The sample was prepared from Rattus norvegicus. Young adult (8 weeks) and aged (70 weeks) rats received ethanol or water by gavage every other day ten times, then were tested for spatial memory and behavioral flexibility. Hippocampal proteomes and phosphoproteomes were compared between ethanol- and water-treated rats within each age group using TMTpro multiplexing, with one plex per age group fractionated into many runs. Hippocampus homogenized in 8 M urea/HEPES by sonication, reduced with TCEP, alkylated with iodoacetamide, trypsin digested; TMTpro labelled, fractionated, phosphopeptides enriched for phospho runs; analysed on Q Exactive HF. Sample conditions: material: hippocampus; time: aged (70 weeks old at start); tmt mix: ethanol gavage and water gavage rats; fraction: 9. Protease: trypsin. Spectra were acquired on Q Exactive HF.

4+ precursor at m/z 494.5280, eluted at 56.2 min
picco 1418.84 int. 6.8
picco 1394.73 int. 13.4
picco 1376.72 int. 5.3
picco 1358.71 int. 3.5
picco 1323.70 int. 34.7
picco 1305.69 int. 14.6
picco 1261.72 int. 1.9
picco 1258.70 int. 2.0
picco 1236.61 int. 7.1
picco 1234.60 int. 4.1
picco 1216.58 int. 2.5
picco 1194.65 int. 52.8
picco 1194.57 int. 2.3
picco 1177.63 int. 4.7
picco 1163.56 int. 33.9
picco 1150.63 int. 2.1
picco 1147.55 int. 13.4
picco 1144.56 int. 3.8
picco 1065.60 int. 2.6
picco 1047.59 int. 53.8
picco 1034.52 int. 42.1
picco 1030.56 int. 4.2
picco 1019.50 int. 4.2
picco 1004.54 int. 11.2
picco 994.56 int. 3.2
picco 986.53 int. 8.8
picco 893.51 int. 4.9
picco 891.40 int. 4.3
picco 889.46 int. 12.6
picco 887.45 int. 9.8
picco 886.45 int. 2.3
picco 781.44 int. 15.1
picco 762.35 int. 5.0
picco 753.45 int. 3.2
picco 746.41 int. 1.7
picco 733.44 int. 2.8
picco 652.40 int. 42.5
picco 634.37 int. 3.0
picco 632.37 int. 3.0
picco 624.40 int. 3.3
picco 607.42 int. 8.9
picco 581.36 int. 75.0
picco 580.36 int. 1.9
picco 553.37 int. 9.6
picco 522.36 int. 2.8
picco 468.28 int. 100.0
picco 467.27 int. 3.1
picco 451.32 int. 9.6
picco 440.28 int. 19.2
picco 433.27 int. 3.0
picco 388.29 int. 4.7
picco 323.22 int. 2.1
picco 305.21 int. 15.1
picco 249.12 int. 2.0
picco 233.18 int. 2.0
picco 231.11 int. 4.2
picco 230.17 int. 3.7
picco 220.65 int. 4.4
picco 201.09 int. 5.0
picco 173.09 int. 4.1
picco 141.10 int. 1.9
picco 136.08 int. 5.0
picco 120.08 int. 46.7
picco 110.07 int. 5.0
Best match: no confident match
Precursor neutral mass: 1974.083 Da